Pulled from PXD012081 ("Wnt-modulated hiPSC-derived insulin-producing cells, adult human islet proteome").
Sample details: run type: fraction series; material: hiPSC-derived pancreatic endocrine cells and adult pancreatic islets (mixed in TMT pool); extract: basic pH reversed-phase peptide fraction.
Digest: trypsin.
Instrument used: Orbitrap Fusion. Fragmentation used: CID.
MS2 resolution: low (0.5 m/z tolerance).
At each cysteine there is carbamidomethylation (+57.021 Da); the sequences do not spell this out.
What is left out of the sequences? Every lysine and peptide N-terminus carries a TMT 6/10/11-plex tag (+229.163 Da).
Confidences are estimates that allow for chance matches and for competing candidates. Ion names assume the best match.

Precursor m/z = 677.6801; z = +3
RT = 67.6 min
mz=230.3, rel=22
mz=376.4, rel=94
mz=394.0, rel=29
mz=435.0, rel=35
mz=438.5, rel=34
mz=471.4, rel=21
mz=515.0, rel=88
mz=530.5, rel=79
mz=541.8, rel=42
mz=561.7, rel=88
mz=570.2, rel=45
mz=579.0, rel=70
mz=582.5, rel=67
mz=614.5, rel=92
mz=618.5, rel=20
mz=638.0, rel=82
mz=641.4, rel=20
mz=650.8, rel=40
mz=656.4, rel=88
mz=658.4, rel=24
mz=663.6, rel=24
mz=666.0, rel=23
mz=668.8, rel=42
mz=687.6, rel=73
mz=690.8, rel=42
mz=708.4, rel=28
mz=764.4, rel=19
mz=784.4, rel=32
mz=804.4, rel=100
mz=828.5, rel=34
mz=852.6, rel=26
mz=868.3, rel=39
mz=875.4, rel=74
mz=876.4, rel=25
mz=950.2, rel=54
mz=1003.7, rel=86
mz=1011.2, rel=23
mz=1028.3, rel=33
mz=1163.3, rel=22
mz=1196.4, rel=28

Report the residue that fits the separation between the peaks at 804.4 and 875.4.
Gap 71.0: alanine (A), residue mass 71.0.

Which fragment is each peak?
376.4 [y1] | 708.4 [y4] | 868.3 [y5] | 1028.3 [y6] | 515.0 [y6++] | 579.0 [y7++] | 614.5 [y8++] | 663.6 [y9++] | 618.5 [b3] | 804.4 [b5] | 875.4 [b6] | 438.5 [b6++] | 1163.3 [b8] | 582.5 [b8++] | 764.4 [b11++] | 828.5 [b12++] | 876.4 [b6 isotope]

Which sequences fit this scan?
* LFQSVAQCCM[Oxidation]GQK [near certain, 99%]